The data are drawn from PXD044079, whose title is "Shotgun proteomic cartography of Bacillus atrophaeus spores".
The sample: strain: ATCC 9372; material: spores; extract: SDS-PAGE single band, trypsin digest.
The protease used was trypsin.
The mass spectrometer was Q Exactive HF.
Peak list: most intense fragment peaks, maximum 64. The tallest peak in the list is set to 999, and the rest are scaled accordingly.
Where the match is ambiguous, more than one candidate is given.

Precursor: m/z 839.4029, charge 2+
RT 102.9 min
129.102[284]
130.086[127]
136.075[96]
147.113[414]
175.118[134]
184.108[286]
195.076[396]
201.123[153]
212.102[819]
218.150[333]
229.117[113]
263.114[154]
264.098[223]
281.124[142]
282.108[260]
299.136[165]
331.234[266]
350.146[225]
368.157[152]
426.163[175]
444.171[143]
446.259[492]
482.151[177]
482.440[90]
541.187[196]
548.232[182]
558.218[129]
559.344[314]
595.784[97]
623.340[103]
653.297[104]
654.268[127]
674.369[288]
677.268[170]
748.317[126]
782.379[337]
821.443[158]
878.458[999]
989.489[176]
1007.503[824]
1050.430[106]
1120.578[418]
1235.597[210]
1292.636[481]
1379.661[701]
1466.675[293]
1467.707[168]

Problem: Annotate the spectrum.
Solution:
147.113,y1 +K
218.150,y2 +A
331.234,y3 +I
446.259,y4 +D
559.344,y5 +I
674.369,y6 +D
821.443,y7 +F
878.458,y8 +G
1007.503,y9 +E
1120.578,y10 +I
1235.597,y11 +D
1292.636,y12 +G
1379.661,y13 +S
1466.675,y14 +S
782.379,y15 2+ +P
212.102,b2 +NP
299.136,b3 +S
558.218,b6 +SGD
129.102,y1-H2O
130.086,y1-NH3
201.123,y2-NH3
989.489,y9-H2O
195.076,b2-NH3
281.124,b3-H2O
282.108,b3-NH3
368.157,b4-H2O
426.163,b5-NH3
541.187,b6-NH3
653.297,b7-H2O
654.268,b7-NH3
184.108,a2
229.117,DI internal
444.171,PSSGD internal

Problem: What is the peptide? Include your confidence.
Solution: NPSSGDIEGFDIDIAK
P(correct): 99%

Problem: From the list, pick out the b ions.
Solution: b2, b3 and b6.

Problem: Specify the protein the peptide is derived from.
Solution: Glutamine ABC transporter (Glutamine-binding lipoprotein) (BATR1942_11435, A0ABM5LZH1), residues 65 to 80.

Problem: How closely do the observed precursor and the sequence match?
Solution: Using the theoretical m/z of 839.4019, one obtains an error of +1.1 ppm.